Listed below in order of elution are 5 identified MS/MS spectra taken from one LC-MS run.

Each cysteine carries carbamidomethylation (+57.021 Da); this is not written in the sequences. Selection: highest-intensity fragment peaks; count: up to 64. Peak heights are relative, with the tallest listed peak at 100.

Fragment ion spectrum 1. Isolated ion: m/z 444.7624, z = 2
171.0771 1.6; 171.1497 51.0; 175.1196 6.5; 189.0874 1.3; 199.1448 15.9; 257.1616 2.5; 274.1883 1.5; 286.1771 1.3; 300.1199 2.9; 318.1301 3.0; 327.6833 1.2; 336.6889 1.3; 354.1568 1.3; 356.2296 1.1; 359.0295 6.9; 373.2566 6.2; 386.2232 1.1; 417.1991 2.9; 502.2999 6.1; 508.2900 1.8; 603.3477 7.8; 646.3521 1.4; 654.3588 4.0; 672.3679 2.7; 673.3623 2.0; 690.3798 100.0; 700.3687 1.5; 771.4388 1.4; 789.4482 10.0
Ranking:
* VVSTEVVR (confidence 99%)
Modified residues: none
Calculated mass: 887.5076 Da
Measured neutral mass: 887.510 Da
Ion assignments:
int. ST-18: 171.0771
a2: 171.1497
y1: 175.1196
int. ST: 189.0874
b2: 199.1448
y2-17: 257.1616
y2: 274.1883
b3: 286.1771
int. STE-18: 300.1199
int. STE: 318.1301
y6-18^2: 336.6889
y3-17: 356.2296
y3: 373.2566
y7-18^2: 386.2232
int. VSTE: 417.1991
y4: 502.2999
y5: 603.3477
y6-18: 672.3679
y6: 690.3798
y7-18: 771.4388
y7: 789.4482

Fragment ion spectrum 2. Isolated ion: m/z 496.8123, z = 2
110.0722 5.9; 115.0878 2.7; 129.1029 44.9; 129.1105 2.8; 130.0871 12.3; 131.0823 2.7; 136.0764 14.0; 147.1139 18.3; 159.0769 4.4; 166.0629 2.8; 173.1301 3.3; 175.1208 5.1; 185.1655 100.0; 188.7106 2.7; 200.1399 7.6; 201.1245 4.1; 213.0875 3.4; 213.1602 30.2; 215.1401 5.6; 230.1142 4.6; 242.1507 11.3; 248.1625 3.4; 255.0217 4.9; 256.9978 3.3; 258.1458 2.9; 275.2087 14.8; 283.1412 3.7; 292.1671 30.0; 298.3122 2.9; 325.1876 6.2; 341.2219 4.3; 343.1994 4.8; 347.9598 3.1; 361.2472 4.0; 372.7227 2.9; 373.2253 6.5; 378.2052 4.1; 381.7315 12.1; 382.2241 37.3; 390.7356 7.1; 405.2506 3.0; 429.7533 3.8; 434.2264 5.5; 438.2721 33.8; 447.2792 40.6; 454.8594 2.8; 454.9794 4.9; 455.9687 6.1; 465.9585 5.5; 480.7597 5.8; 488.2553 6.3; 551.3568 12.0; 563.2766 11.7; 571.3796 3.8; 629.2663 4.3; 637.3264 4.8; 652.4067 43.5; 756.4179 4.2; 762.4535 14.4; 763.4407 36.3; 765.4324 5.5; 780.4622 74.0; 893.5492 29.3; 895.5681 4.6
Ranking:
* VLQTIYKK (confidence 99%)
Modified residues: none
Calculated mass: 991.6066 Da
Measured neutral mass: 991.610 Da
Ion assignments:
y1-18: 129.1029
y1-17: 130.0871
Y immonium: 136.0764
y1: 147.1139
a2: 185.1655
b2: 213.1602
int. TI: 215.1401
int. QT: 230.1142
int. LQ: 242.1507
y2: 275.2087
int. YK: 292.1671
int. LQT-18: 325.1876
b3: 341.2219
int. LQT: 343.1994
int. TIY: 378.2052
y6-18^2: 381.7315
y6-17^2: 382.2241
y6^2: 390.7356
int. IYK: 405.2506
y3: 438.2721
y7^2: 447.2792
y4: 551.3568
y5: 652.4067
y6-18: 762.4535
y6-17: 763.4407
y6: 780.4622
y7: 893.5492

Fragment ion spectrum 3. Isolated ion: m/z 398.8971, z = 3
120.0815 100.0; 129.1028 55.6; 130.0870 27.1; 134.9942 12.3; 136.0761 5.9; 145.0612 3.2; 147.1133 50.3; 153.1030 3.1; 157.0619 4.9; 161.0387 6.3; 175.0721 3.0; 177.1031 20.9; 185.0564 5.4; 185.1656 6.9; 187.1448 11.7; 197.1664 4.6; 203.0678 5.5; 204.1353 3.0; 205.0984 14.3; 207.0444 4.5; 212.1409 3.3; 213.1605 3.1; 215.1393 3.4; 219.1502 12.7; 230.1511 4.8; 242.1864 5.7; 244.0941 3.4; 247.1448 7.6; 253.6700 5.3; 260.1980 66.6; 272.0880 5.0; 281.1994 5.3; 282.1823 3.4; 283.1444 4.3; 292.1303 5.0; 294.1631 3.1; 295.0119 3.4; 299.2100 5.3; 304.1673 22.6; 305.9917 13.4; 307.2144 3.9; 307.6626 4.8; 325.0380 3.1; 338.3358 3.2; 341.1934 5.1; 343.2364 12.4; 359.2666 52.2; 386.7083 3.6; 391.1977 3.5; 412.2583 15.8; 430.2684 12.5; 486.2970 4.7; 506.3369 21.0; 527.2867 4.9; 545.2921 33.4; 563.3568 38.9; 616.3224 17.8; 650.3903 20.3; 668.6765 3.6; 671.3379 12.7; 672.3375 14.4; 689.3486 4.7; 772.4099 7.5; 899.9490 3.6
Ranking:
* KTISDSGFVLK (confidence 99%)
Modified residues: none
Calculated mass: 1193.6656 Da
Measured neutral mass: 1193.669 Da
Ion assignments:
F immonium: 120.0815
y1-18: 129.1028
y1-17: 130.0870
int. SG: 145.0612
y1: 147.1133
int. SD-28: 175.0721
int. GF-28: 177.1031
int. SD-18: 185.0564
int. VL-28: 185.1656
int. TI-28: 187.1448
int. SD: 203.0678
int. GF: 205.0984
b2-18: 212.1409
int. VL: 213.1605
int. TI: 215.1393
int. FV-28: 219.1502
b2: 230.1511
y2-18: 242.1864
int. FV: 247.1448
y4^2: 253.6700
y2: 260.1980
y5^2: 282.1823
int. SGF: 292.1303
int. GFV: 304.1673
b6-18^2: 307.6626
b3: 343.2364
y3: 359.2666
int. SGFV: 391.1977
b4-18: 412.2583
b4: 430.2684
y4: 506.3369
b5-18: 527.2867
b5: 545.2921
y5: 563.3568
y6: 650.3903
b7-18: 671.3379
b7: 689.3486

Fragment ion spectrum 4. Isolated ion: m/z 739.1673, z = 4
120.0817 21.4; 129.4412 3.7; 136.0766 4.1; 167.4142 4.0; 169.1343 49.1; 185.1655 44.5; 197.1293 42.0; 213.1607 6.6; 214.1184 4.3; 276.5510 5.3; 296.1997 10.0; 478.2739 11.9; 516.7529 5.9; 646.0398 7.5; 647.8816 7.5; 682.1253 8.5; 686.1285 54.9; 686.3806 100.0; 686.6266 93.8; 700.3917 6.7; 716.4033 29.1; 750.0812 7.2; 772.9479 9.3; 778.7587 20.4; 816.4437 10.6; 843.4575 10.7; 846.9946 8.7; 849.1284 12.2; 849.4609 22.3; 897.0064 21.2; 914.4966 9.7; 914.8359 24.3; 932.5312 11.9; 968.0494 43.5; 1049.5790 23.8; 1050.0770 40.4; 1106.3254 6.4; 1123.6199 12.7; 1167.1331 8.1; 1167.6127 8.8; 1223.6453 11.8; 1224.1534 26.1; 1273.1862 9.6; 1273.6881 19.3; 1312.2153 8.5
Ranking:
* VIPVVNSFYAATFLHLAHVWRTQRK (confidence 90%)
Modified residues: none
Calculated mass: 2952.6239 Da
Measured neutral mass: 2952.640 Da
Ion assignments:
F immonium: 120.0817
Y immonium: 136.0766
a2: 185.1655
b2: 213.1607
int. PVV: 296.1997
y10^2: 647.8816
y23^4: 686.1285
y23^4 13C: 686.3806
y23^4 13C2: 686.6266
y11^2: 716.4033
y12^2: 772.9479
y21^3: 849.1284
y21^3 13C: 849.4609
y14^2: 897.0064
y23^3: 914.4966
y23^3 13C: 914.8359
y15^2: 932.5312
y16^2: 968.0494
y17^2: 1049.5790
y17^2 13C: 1050.0770
y20^2: 1223.6453
y20^2 13C: 1224.1534
y21^2: 1273.1862
y21^2 13C: 1273.6881

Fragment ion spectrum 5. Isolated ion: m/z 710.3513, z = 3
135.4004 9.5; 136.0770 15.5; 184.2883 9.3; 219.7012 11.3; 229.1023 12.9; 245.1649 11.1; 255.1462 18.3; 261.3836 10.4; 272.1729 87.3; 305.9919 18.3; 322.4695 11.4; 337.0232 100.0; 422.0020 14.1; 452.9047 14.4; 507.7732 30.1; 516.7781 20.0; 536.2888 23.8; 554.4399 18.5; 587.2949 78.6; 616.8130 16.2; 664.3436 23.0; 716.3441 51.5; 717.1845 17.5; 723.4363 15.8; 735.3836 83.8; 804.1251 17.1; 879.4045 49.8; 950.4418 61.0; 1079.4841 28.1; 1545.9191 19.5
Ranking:
* N[+0.9840]HGILQALTTEAYEWEPR (confidence 95%)
Modified residues: deamidation on N1
Calculated mass: 2128.0225 Da
Measured neutral mass: 2128.032 Da
Ion assignments:
Y immonium: 136.0770
y2-17: 255.1462
y2: 272.1729
b10-18^2: 516.7781
b5: 536.2888
y4: 587.2949
b12-18^2: 616.8130
b6: 664.3436
y5: 716.3441
b7: 735.3836
y6: 879.4045
y7: 950.4418
y8: 1079.4841

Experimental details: Origin (species): Homo sapiens. Enzyme: trypsin. Frag. method: HCD.